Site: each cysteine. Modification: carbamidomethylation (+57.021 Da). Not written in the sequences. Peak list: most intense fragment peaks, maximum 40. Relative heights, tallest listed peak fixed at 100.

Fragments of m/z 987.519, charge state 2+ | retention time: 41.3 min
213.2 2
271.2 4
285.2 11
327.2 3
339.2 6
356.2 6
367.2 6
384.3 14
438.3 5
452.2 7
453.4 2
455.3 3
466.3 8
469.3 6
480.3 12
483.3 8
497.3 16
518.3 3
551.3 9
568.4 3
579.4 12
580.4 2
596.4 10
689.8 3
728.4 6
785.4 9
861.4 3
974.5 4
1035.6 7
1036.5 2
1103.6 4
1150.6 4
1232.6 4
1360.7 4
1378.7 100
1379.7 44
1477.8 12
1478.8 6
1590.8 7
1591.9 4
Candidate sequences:
  LGNVLVPMDSYGPLIEEK	99%
Mods: none
Formula: C89H144N20O28S
Theoretical neutral mass: 1973.0180 Da
Intensity explained: 81%
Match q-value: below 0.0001
From protein: Deoxyhypusine synthase (Nmar_0648, A9A3B5)
Position in protein: 122-139
Stretches of unproven order: L1-N3, P7-M8, S10-Y11, P13-L14, I15-K18
Fragment matches:
m/z 285.2: b3
m/z 356.2: a4
m/z 367.2: b4-NH3
m/z 384.3: b4
m/z 469.3: a5
m/z 480.3: b5-NH3
m/z 497.3: b5
m/z 518.3: y4
m/z 568.4: a6
m/z 579.4: b6-NH3
m/z 580.4: b6-NH3 isotope
m/z 596.4: b6
m/z 689.8: y12 2+
m/z 728.4: y6
m/z 785.4: y7
m/z 1035.6: y9
m/z 1036.5: y9 isotope
m/z 1150.6: y10
m/z 1360.7: y12-H2O
m/z 1378.7: y12
m/z 1379.7: y12 isotope
m/z 1477.8: y13
m/z 1478.8: y13 isotope
m/z 1590.8: y14
m/z 1591.9: y14 isotope

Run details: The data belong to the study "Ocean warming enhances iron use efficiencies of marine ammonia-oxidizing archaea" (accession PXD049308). Sample origin: Nitrosopumilus maritimus SCM1. The study asks how growth temperature and iron availability interact to shape iron requirements and iron use efficiency in the marine ammonia-oxidizing archaeon Nitrosopumilus maritimus SCM1. Cultures were grown at 23, 27 and 32 °C under low-iron (250 nM) and high-iron (1.25 µM) conditions, and whole-cell proteomes were compared. Sample conditions: strain: SCM1; material: whole cells; medium: trace metal clean medium with 1 mM ammonia. Proteins were proteolysed with trypsin. The instrument was Orbitrap Fusion. Fragment masses are of low resolution, good to about 0.5 m/z.